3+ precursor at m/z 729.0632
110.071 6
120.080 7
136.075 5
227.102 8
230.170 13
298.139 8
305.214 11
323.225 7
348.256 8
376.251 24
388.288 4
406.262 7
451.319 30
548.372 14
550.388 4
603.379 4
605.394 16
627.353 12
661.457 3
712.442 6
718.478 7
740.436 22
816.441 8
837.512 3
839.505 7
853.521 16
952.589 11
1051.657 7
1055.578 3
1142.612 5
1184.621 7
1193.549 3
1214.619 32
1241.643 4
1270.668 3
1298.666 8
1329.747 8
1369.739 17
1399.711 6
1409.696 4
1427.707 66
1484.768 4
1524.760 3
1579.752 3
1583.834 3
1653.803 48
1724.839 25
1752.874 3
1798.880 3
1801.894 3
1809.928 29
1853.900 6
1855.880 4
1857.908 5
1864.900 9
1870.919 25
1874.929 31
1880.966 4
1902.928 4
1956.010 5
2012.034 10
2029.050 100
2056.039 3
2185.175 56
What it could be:
* (tmtpro)-APEVDVQGPEWSLK(tmtpro) + a sodium ion in place of a proton (+21.982 Da) (site open) - 90%
Source protein: AHNAK nucleoprotein (Ahnak, E9Q616)
Location: 1111-1124
Taxon: Mus musculus
Measured neutral mass: 2184.168 Da
Peaks accounted for: tag ion = 305.214, a1 = 348.256, b1 = 376.251, y1 = 451.319, b5 = 816.441, y4 = 837.512, y7 = 1142.612, y8 = 1270.668, y9 = 1369.739, y10 = 1484.768, y11 = 1583.834, y13 = 1809.928, prec = 2185.175

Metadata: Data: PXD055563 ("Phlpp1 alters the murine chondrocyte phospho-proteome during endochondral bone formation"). Sample source (organism): Mus musculus. Protease: trypsin. The mass spectrometer used for acquisition was Orbitrap Fusion Lumos.